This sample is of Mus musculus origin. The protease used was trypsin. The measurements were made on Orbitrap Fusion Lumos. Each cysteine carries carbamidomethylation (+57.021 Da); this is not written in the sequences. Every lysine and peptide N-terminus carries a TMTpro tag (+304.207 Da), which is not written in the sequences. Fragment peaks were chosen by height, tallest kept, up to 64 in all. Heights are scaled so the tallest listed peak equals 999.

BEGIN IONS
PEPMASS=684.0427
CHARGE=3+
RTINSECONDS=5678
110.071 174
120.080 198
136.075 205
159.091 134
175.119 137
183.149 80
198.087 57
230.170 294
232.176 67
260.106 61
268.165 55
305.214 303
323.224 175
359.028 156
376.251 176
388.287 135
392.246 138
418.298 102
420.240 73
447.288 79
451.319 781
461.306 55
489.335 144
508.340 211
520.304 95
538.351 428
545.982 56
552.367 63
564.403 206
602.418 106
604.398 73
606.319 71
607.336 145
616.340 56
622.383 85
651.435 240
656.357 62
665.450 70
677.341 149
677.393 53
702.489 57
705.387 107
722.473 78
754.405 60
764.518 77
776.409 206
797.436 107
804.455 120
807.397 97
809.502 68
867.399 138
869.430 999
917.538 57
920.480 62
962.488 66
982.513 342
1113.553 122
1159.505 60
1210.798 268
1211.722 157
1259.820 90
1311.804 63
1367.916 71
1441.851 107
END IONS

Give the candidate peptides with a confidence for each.
SQSFDIMQSAISK (prob. 0.99)

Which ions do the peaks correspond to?
120.080: immonium F
305.214: cleaved tag
392.246: b1
451.319: y1
520.304: b2
538.351: y2
607.336: b3
651.435: y3
722.473: y4
754.405: b4
809.502: y5
869.430: b5
982.513: b6
1113.553: b7